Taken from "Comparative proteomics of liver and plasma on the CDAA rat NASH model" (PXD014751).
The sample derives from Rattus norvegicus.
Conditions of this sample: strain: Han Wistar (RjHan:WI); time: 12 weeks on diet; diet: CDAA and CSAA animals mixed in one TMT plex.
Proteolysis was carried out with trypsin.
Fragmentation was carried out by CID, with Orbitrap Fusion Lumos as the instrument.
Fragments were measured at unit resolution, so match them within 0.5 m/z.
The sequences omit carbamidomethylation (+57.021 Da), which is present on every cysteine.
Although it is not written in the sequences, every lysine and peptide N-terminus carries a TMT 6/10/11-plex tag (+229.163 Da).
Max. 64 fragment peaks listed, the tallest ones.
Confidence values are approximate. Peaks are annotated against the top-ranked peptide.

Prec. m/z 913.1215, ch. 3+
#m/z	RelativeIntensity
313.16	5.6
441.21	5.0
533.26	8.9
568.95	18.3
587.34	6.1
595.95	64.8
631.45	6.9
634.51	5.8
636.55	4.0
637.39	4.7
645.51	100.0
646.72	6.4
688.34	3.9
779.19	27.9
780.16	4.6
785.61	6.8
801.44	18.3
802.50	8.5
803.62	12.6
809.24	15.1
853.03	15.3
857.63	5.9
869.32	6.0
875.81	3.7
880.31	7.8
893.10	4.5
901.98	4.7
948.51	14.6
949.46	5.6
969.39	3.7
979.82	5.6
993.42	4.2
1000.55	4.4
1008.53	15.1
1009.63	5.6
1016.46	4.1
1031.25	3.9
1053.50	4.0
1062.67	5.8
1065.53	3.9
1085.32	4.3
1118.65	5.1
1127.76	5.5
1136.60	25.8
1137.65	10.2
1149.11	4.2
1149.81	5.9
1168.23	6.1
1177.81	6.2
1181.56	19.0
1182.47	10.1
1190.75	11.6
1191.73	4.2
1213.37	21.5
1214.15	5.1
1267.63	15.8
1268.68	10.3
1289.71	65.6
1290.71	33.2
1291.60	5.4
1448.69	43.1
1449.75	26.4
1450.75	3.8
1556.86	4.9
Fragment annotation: 313.16 y2 +MY; 441.21 y4 +GA; 1053.50 y9; 1181.56 y10 +Q; 1448.69 y13 +PGI; 688.34 b4; 801.44 b5 +L; 948.51 b6 +F; 1062.67 b7 +N; 1190.75 b8 +Q; 595.95 b8^2; 1289.71 b9 +V; 645.51 b9^2; 1556.86 b12 +PGI; 779.19 b12^2; 1085.32 b17^2; 1149.11 b18^2 +Q; 1177.81 b19^2 +G; 1213.37 b20^2 +A; 802.50 b5+i; 949.46 b6+i; 1182.47 y10+i; 1191.73 b8+i; 1290.71 b9+i; 1449.75 y13+i
Sequence: LTEDLFNQVPGIQCNPLQGAMY
Confidence: very strong, 99%
Close rivals: -
Modified residues: only the fixed ones
Intensity explained: 64%
Observed mass: 2736.343 Da
Specificity: one end was not made by the enzyme
Residues the ladder does not order: L1-D4, P10-I12, C14-L17, M21-Y22